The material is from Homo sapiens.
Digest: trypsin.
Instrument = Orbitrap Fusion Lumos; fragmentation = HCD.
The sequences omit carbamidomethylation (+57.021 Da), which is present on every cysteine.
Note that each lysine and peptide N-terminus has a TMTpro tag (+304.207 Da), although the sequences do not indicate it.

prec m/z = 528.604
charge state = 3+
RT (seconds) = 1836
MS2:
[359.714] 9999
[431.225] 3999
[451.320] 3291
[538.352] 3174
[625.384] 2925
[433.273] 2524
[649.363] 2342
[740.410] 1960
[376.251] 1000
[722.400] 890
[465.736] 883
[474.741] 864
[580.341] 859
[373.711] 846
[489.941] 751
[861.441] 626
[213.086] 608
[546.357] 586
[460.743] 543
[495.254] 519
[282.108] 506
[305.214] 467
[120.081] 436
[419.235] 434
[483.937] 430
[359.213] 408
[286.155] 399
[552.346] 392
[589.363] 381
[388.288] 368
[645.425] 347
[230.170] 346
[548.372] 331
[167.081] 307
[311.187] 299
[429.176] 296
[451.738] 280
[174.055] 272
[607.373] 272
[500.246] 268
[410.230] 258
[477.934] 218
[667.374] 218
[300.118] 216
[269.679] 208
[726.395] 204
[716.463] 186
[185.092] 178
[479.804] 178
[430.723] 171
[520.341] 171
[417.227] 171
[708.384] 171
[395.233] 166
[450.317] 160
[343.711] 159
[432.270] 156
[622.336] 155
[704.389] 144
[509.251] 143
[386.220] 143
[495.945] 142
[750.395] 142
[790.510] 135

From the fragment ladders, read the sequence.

In neutral form, the 3+ precursor at m/z 528.604 has a mass of 1582.790 Da.

Stepping through the y ions from the C-terminus, beginning from water plus a proton (19.018):
y1 451.320: +432.302 = K(+304.21)
y2 538.352: +87.032 = S
y3 625.384: +87.032 = S
y4 740.410: +115.026 = D
From the final y ion to the whole peptide (MH+): 843.39 = an unresolved gap

Reading the b ions from the N-terminus, with a proton (1.007) as the start:
b1 376.251: +375.244 = A with the terminal +304.21
b2 433.273: +57.022 = G
b3 580.341: +147.068 = F

Given the precursor mass, the b ion at 580.341 and the y ion at 740.410 break bonds that are 264.05 apart: an unresolved gap

From these steps alone: AGF[264.05]DSSK.

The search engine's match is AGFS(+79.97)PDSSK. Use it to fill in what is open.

- S(+79.97)P: calculated 264.051, observed 264.05
Total: 1582.789 Da calculated, 1582.790 Da from the precursor.

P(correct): 99%
Matched peaks:
immonium F 120.081
int. PD-CO 185.092
int. PD 213.086
y2^2 269.679
int. PDS-H2O 282.108
int. PDS 300.118
whole tag 305.214
b1 376.251
y5-H2O^2 410.230
y5^2 419.235
b2 433.273
y1 451.320
parent-H3PO4^3 495.945
y2-H2O 520.341
y2 538.352
a3 552.346
b3 580.341
y3-H2O 607.373
y3 625.384
b4-H3PO4 649.363
y4-H2O 722.400
y4 740.410
b6-H3PO4 861.441